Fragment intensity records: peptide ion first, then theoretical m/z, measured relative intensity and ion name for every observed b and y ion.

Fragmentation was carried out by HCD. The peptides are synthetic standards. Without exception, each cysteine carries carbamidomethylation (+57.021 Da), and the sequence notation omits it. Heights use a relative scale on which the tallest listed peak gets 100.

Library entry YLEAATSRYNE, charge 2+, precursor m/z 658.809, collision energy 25
148.06	36.0 y1
262.10	10.0 y2
277.15	74.0 b2
406.20	30.0 b3
425.17	6.0 y3
477.23	16.0 b4
548.27	10.0 b5
577.28	8.0 y10^2
581.27	6.0 y4
585.28	70.0 b10^2
649.32	14.0 b6
668.30	24.0 y5
769.35	48.0 y6
840.38	48.0 y7
892.45	6.0 b8
911.42	56.0 y8
1040.46	100.0 y9
1055.52	8.0 b9
1169.56	16.0 b10

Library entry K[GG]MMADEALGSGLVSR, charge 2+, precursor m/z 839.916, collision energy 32
175.12	9.0 y1
262.15	7.0 y2
361.22	5.0 y3
374.19	15.0 b2
505.23	24.0 b3
531.32	7.0 y5
576.26	8.0 b4
618.36	7.0 y6
675.38	41.0 y7
691.29	4.0 b5
788.46	25.0 y8
820.33	3.0 b6
859.50	35.0 y9
891.37	5.0 b7
988.54	40.0 y10
1004.45	6.0 b8
1103.57	42.0 y11
1174.61	65.0 y12
1305.65	100.0 y13
1436.69	24.0 y14

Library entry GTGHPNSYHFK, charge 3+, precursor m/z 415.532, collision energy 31
147.11	35.0 y1
159.08	19.0 b2
216.10	2.0 b3
216.12	3.0 y3^2
294.18	34.0 y2
326.15	2.0 b7^2
341.17	7.0 y5^2
353.16	8.0 b4
431.24	40.0 y3
446.72	44.0 y7^2
515.25	11.0 y8^2
543.76	25.0 y9^2
594.28	14.0 y10^2
651.28	3.0 b7
681.34	21.0 y5
795.38	23.0 y6
892.43	100.0 y7

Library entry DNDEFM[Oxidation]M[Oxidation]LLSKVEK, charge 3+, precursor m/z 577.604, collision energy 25
147.11	3.0 y1
230.08	23.0 b2
295.68	3.0 y5^2
345.10	8.0 b3
352.22	3.0 y6^2
375.22	2.0 y3
408.76	2.0 y7^2
474.15	3.0 b4
482.28	9.0 y8^2
555.80	35.0 y9^2
590.35	5.0 y5
629.33	74.0 y10^2
693.85	36.0 y11^2
703.43	5.0 y6
751.37	100.0 y12^2
808.39	3.0 y13^2
816.52	2.0 y7
963.55	2.0 y8

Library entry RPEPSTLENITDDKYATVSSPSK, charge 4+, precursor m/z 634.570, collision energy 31
147.11	11.0 y1
234.14	6.0 y2
254.16	12.0 b2
302.67	3.0 y6^2
331.20	40.0 y3
353.19	2.0 y7^2
383.20	19.0 b3
391.21	5.0 b7^2
418.23	17.0 y4
455.74	13.0 b8^2
480.26	2.0 b4
505.26	41.0 y5
512.76	11.0 b9^2
534.29	11.0 y10^2
567.29	11.0 b5
569.30	9.0 b10^2
591.80	18.0 y11^2
604.33	20.0 y6
619.82	3.0 b11^2
649.32	16.0 y12^2
668.34	76.0 b6
699.84	100.0 y13^2
705.38	30.0 y7
718.36	2.0 y20^3
734.85	2.0 b13^2
756.38	22.0 y14^2
776.41	26.0 y8
781.42	45.0 b7
813.40	35.0 y15^2
877.93	20.0 y16^2
880.43	7.0 b15^2
910.46	35.0 b8
915.95	2.0 b16^2
934.47	4.0 y17^2
939.48	27.0 y9
1024.51	43.0 b9
1067.57	4.0 y10
1137.59	4.0 b10
1182.60	5.0 y11
1297.63	4.0 y12
1398.67	3.0 y13

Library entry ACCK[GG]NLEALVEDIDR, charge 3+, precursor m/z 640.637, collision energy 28
175.12	20.0 y1
232.08	12.0 b2
290.15	5.0 y2
373.69	7.0 y6^2
392.11	5.0 b3
403.23	14.0 y3
430.23	4.0 y7^2
431.19	3.0 b6^2
465.75	1.0 y8^2
495.71	15.0 b7^2
518.26	29.0 y4
531.23	26.0 b8^2
587.77	12.0 b9^2
634.24	4.0 b4
637.30	1.0 b10^2
647.30	100.0 y5
746.37	89.0 y6
748.29	4.0 b5
759.34	3.0 b12^2
764.90	3.0 y12^2
844.92	9.0 y13^2
859.45	31.0 y7
930.49	38.0 y8
990.41	7.0 b7
1059.53	11.0 y9
1061.45	16.0 b8
1172.62	1.0 y10
1174.53	6.0 b9
1273.60	1.0 b10

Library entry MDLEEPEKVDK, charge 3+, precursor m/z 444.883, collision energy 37
147.11	28.0 y1
247.07	26.0 b2
262.14	37.0 y2
358.20	24.0 y6^2
360.16	8.0 b3
361.21	33.0 y3
489.30	34.0 y4
618.35	16.0 y5
715.40	100.0 y6
844.44	14.0 y7
973.48	16.0 y8

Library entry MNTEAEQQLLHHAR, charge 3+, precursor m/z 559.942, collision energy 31
175.12	37.0 y1
246.09	43.0 b2
246.16	19.0 y2
260.64	10.0 y4^2
347.14	15.0 b3
383.21	56.0 y3
501.78	24.0 y8^2
520.27	73.0 y4
566.30	24.0 y9^2
601.82	100.0 y10^2
633.36	41.0 y5
666.34	39.0 y11^2
716.87	90.0 y12^2
746.44	30.0 y6
773.89	60.0 y13^2
874.50	25.0 y7
1002.56	20.0 y8
1131.60	15.0 y9
1202.64	16.0 y10

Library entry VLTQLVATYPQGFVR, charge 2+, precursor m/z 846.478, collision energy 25
175.12	4.0 y1
213.16	14.0 b2
274.19	3.0 y2
314.21	4.0 b3
421.26	1.0 y3
442.27	19.0 b4
478.28	5.0 y4
555.35	34.0 b5
606.34	2.0 y5
654.42	18.0 b6
689.88	2.0 y12^2
703.39	65.0 y6
725.46	8.0 b7
740.40	4.0 y13^2
826.50	4.0 b8
866.45	37.0 y7
967.50	52.0 y8
989.57	3.0 b9
1038.54	100.0 y9
1137.61	67.0 y10
1250.69	22.0 y11
1378.75	4.0 y12
1479.80	5.0 y13

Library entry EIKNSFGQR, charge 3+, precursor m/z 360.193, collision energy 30
175.12	17.0 y1
303.18	6.0 y2
360.20	100.0 y3
418.72	2.0 y7^2
507.27	6.0 y4
594.30	2.0 y5
708.34	3.0 y6

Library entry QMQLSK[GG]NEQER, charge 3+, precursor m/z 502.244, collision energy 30
175.12	20.0 y1
260.11	15.0 b2
304.16	24.0 y2
388.16	7.0 b3
432.22	55.0 y3
459.23	20.0 y6^2
501.25	8.0 b4
502.74	42.0 y7^2
559.28	11.0 y8^2
561.26	49.0 y4
623.31	5.0 y9^2
675.31	100.0 y5
917.44	7.0 y6
1004.48	13.0 y7